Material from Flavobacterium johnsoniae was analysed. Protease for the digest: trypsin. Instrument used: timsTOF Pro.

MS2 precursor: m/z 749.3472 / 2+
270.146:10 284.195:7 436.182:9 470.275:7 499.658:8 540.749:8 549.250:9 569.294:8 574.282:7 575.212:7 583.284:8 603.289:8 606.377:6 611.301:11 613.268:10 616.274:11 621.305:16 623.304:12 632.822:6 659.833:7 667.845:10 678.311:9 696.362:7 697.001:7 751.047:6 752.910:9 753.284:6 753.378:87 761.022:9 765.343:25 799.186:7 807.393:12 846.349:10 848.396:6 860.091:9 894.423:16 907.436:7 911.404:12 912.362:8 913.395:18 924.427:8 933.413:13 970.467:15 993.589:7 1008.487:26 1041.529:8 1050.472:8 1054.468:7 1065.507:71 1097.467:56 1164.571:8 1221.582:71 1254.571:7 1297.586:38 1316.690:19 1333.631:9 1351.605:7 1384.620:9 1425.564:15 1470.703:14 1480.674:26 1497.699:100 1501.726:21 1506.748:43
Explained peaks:
  436.182 y3
  678.311 y5
  765.343 y6
  912.362 y7
  1097.467 y9
  1297.586 y11
  1384.620 y12
  1351.605 b12
  270.146 b3-18
  569.294 b6-17
  1497.699 p
Match: ISSINAM(ox)SELC(cam)EK
Match probability: 0.99
Mass error: -3.5 ppm | Intensity explained: 26% | Bonds covered: 8 of 12